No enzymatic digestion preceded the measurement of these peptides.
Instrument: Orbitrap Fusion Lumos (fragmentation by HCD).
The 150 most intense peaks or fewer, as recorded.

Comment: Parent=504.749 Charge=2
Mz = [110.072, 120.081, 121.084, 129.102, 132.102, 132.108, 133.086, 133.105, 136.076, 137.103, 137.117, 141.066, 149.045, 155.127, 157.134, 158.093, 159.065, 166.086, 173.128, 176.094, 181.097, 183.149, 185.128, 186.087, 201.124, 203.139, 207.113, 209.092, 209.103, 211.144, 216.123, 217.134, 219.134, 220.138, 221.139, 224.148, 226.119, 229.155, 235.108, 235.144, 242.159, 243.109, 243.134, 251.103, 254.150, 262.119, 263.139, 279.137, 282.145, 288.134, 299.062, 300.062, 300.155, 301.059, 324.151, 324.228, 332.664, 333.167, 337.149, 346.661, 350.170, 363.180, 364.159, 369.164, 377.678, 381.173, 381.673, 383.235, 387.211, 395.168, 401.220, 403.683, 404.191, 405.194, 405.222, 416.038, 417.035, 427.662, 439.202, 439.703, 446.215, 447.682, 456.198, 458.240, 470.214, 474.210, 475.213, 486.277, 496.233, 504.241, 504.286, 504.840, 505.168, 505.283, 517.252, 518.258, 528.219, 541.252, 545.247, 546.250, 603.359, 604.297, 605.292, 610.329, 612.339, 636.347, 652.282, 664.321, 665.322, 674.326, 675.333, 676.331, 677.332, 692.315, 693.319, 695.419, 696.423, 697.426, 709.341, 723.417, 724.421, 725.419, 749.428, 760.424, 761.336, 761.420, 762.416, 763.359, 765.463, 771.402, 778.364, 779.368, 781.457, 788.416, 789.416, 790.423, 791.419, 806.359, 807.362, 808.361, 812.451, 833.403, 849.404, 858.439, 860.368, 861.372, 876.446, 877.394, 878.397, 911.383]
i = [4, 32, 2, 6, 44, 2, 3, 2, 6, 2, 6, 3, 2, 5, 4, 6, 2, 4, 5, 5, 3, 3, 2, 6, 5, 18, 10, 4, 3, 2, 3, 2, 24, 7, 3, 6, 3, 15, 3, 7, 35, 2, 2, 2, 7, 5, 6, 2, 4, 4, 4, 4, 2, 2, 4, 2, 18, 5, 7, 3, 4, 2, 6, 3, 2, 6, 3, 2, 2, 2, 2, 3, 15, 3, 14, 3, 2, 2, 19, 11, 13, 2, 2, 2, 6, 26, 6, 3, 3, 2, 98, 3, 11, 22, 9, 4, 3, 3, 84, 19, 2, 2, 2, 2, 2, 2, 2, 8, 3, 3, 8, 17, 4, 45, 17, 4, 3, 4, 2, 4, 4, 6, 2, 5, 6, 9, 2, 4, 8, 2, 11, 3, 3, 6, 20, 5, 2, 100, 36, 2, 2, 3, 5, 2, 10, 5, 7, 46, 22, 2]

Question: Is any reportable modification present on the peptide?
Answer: Yes, namely cyclisation to pyroglutamate on the N-terminus.

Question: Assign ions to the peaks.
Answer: 110.072 is imm. H, 120.081 is imm. F, 121.084 is imm. F M+1, 132.102 is y1, 133.105 is y1 M+1, 158.093 is int. NA-CO, 181.097 is a2, 185.128 is y2-H2O, 186.087 is int. NA, 203.139 is y2, 209.092 is b2, 209.103 is int. HA, 226.119 is int. PQ, 262.119 is int. FN, 300.155 is y3-NH3, 337.149 is b3, 346.661 is b6^2+, 363.180 is int. PQH, 395.168 is b7-NH3^2+, 403.683 is b7^2+, 404.191 is int. AFNA, 405.194 is int. AFNA M+1, 439.202 is b8^2+, 439.703 is b8^2+ M+1, 446.215 is a4, 456.198 is b4-H2O, 470.214 is int. HAFN, 474.210 is b4, 475.213 is b4 M+1, 496.233 is prec-NH3^2+, 517.252 is a5, 518.258 is a5 M+1, 528.219 is b5-NH3, 545.247 is b5, 546.250 is b5 M+1, 664.321 is a6, 665.322 is a6 M+1, 692.315 is b6, 693.319 is b6 M+1, 778.364 is a7, 779.368 is a7 M+1, 806.359 is b7, 807.362 is b7 M+1, 808.361 is b7 M+2, 849.404 is a8, 860.368 is b8-NH3, 861.372 is b8-NH3 M+1, 877.394 is b8, 878.397 is b8 M+1

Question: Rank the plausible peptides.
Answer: [-17.0265]-QPQHAFNAL 99%